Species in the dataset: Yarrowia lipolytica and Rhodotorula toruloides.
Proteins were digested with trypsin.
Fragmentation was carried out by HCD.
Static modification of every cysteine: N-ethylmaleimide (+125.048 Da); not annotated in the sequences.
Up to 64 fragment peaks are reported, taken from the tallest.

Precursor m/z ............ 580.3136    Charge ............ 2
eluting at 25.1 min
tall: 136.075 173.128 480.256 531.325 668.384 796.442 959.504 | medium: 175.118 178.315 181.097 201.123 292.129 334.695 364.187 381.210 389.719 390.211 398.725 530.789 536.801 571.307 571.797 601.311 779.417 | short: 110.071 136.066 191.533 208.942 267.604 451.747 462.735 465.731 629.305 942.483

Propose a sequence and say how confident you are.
{"SLYQHGTVVR": "99%"}

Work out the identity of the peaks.
y6 668.384
y8^2 480.256
y5 531.325
y8 959.504
a2 173.128
Imm-Y 136.075
y7 796.442
y6^2 334.695
b2 201.123
internal YQ 292.129
y7-17^2 390.211
precursor-17^2 571.797
y1 175.118
precursor-18^2 571.307
b3 364.187
a5 601.311
y7-18^2 389.719
y9^2 536.801
y7-17 779.417
y7^2 398.725
b5 629.305
y8-17 942.483
Imm-H 110.071

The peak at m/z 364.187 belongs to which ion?
The identity of the m/z 364.187 peak is b3: the first 3 residues (SLY), charge 1+.